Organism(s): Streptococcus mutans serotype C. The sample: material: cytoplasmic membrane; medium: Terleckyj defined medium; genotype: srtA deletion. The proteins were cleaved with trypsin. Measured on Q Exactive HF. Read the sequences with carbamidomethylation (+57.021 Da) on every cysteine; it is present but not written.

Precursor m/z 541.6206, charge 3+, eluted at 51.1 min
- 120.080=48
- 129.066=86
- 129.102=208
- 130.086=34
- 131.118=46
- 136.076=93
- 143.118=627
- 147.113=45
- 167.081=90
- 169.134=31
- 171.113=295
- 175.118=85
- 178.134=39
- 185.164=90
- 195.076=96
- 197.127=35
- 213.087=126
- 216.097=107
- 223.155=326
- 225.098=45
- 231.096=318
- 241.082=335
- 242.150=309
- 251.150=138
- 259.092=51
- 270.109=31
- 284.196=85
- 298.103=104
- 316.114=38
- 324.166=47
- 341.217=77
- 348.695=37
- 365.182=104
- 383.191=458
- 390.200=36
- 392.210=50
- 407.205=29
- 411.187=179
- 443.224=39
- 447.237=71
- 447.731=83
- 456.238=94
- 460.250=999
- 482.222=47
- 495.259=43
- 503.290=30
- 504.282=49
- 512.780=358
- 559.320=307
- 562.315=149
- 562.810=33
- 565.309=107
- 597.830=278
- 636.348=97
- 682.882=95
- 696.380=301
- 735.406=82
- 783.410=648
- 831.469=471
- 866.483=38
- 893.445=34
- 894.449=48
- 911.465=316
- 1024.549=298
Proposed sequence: EEGIAVLQSHVPTSR
Estimated confidence: 99%
Alternative assignments: none found
Modifications: none
Elemental formula: C69H115N21O24
Share of listed intensity explained: 70%
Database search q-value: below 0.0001
Observed mass: 1621.840 Da
Interpreted peaks:
y1: 175.118
y4: 460.250
y5: 559.320
y6: 696.380
y6++: 348.695
y7: 783.410
y7++: 392.210
y8: 911.465
y8++: 456.238
y9: 1024.549
y9++: 512.780
y10++: 562.315
y11++: 597.830
y13++: 682.882
b2: 259.092
b3: 316.114
y4-NH3: 443.224
y8-H2O: 893.445
y8-NH3: 894.449
y8-H2O++: 447.237
y8-NH3++: 447.731
b2-H2O: 241.082
b3-H2O: 298.103
b4-H2O: 411.187
b5-H2O: 482.222
a2: 231.096
int GI-CO: 143.118
int VP-CO: 169.134
int GI: 171.113
int VP: 197.127
int QS: 216.097
int SH: 225.098
int LQ: 242.150
int IAV: 284.196
int SHV: 324.166
int VLQ: 341.217